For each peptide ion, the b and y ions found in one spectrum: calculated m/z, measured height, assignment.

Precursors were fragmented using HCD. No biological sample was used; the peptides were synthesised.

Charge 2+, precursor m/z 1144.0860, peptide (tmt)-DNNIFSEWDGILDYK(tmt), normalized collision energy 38
345.1971	30	b1+
376.2757	38	y1+
459.2401	18	b2+
539.3391	100	y2+
573.2830	59	b3+
654.3660	19	y3+
686.3671	31	b4+
767.4501	15	y4+
833.4355	17	b5+
880.5341	2	y5+
920.4675	8	b6+
937.5556	23	y6+
1049.5101	11	b7+
1052.5825	4	y7+
1235.5895	2	b8+
1238.6619	4	y8+
1350.6163	8	b9+
1367.7045	1	y9+
1407.6378	2	b10+
1454.7365	2	y10+
1520.7219	1	b11+
1601.8049	1	y11+

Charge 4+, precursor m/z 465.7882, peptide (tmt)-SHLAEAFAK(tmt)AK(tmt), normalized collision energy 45
227.6342	14	b2++
284.1762	10	b3++
317.2022	43	b1+
319.6948	5	b4++
365.2426	4	y6+++
376.2757	14	y1+
384.2161	3	b5++
402.7890	5	y3++
408.2568	4	y7+++
438.3076	9	y4++
447.3128	15	y2+
454.2611	100	b2+
511.8418	6	y5++
547.3604	5	y6++
567.3452	7	b3+
611.8817	2	y7++
638.3823	4	b4+
767.4249	3	b5+
838.4620	1	b6+

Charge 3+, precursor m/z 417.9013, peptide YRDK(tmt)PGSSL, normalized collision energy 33
132.1019	93	y1+
219.1339	38	y2+
320.1717	5	b2+
396.7319	75	b4++
435.1987	36	b3+
445.2583	9	b5++
473.7690	100	b6++
517.2850	88	b7++
560.8011	71	b8++

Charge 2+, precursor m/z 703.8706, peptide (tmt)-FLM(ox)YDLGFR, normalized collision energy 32
175.1190	15	y1+
322.1874	1	y2+
377.2386	17	b1+
379.2088	3	y3+
490.3227	11	b2+
492.2929	100	y4+
607.3198	2	y5+
637.3581	7	b3+
770.3832	5	y6+
800.4214	1	b4+
915.4484	30	b5+
917.4186	2	y7+
1028.5325	4	b6+
1030.5027	4	y8+
1085.5538	6	b7+
1232.6223	3	b8+

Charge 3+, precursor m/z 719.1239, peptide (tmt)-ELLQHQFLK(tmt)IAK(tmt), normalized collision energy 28
359.2128	43	b1+
376.2757	33	y1+
425.7528	11	b5++
447.3128	47	y2+
459.3311	14	y4++
472.2969	43	b2+
489.7821	31	b6++
515.8730	20	y5++
560.3969	41	y3+
563.3163	11	b7++
585.3809	49	b3+
589.4073	29	y6++
619.8584	4	b8++
653.4366	33	y7++
713.4395	100	b4+
721.9660	39	y8++
785.9953	18	y9++
798.4873	47	b9++
842.5374	20	y10++
850.4984	29	b5+
855.0294	24	b10++
890.5479	14	b11++
899.0794	25	y11++
917.6548	23	y4+
978.5570	20	b6+
1030.7389	14	y5+
1125.6254	12	b7+
1177.8073	21	y6+
1238.7095	11	b8+
1305.8658	10	y7+
1442.9248	6	y8+

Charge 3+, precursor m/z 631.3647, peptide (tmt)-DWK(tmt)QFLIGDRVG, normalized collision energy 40
175.1077	8	y2+
331.2088	100	y3+
345.1971	91	b1+
444.7708	35	b3++
503.2572	31	y5+
508.8001	68	b4++
531.2765	13	b2+
582.3343	97	b5++
616.3413	34	y6+
638.8763	90	b6++
681.4088	17	y10++
695.4184	19	b7++
723.9291	11	b8++
729.4254	33	y7+
774.4484	58	y11++
781.4426	45	b9++
876.4938	30	y8+
1004.5524	27	y9+

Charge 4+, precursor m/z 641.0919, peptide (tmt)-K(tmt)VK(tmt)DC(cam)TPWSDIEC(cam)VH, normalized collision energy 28
156.0768	100	y1+
255.1452	9	y2+
294.2177	1	b1++
348.5897	2	b3+++
386.9320	38	b4+++
415.1758	7	y3+
440.2755	6	b5+++
473.9581	27	b6+++
506.3090	4	b7+++
544.2184	7	y4+
568.3354	17	b8+++
571.7504	6	y9++
579.8943	8	b4++
587.4281	1	b1+
597.3461	11	b9+++
635.6884	68	b10+++
657.3025	8	y5+
659.9097	3	b5++
673.3831	17	b11+++
710.4335	17	b6++
716.3973	29	b12+++
769.7408	15	b13+++
772.3294	3	y6+
802.7637	11	b14+++
851.9995	4	b8++
859.3615	10	y7+
895.5155	1	b9++
953.0290	10	b10++
1009.5710	3	b11++
1045.4408	2	y8+
1074.0923	7	b12++
1142.4935	5	y9+
1154.1077	2	b13++
1403.5719	1	y11+

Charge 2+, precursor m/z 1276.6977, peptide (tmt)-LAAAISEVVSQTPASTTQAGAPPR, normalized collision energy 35
175.1190	7	y1+
272.1717	3	y2+
343.2543	41	b1+
369.2245	35	y3+
414.2914	48	b2+
440.2616	4	y4+
485.3285	62	b3+
497.2831	10	y5+
556.3656	100	b4+
568.3202	8	y6+
669.4497	61	b5+
696.3787	5	y7+
756.4817	25	b6+
797.4265	7	y8+
885.5243	56	b7+
898.4741	7	y9+
984.5927	56	b8+
1056.5432	3	y11+
1083.6611	43	b9+
1153.5961	71	y12+
1170.6931	13	b10+
1254.6437	33	y13+
1298.7517	9	b11+
1382.7023	17	y14+
1399.7994	16	b12+
1469.7343	58	y15+
1567.8893	2	b14+
1568.8027	39	y16+
1654.9213	1	b15+
1667.8711	20	y17+
1796.9137	11	y18+
1883.9458	33	y19+
1997.0298	12	y20+

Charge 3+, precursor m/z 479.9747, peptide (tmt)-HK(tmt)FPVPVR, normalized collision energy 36
175.1190	100	y1+
184.1182	2	b1++
274.1874	2	y2+
357.7185	1	y6++
362.7471	35	b2++
367.2291	15	b1+
371.2401	18	y3+
436.2813	72	b3++
470.3085	2	y4+
484.8077	13	b4++
534.3419	86	b5++
536.3475	24	y7++
567.3613	42	y5+
582.8683	5	b6++
632.4025	22	b7++
714.4297	23	y6+
724.4870	2	b2+
871.5554	3	b3+
1067.6766	2	b5+
1071.6876	3	y7+

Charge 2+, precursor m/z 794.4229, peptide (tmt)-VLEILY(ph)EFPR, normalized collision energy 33
175.1190	49	y1+
272.1717	76	y2+
329.2386	100	b1+
419.2401	59	y3+
442.3227	63	b2+
571.3653	71	b3+
684.4493	47	b4+
797.5334	45	b5+
904.3964	25	y6+
1017.4805	43	y7+
1040.5631	23	b6+
1146.5231	27	y8+
1169.6057	44	b7+
1259.6072	69	y9+
1316.6741	30	b8+

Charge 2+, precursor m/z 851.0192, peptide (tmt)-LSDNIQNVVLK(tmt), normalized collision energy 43
343.2543	43	b1+
376.2757	79	y1+
430.2863	18	b2+
489.3598	53	y2+
545.3132	100	b3+
588.4282	32	y3+
659.3562	88	b4+
687.4966	11	y4+
772.4402	34	b5+
801.5396	12	y5+
900.4988	29	b6+
929.5981	11	y6+
1014.5417	42	b7+
1113.6101	18	b8+
1156.7251	3	y8+
1212.6786	7	b9+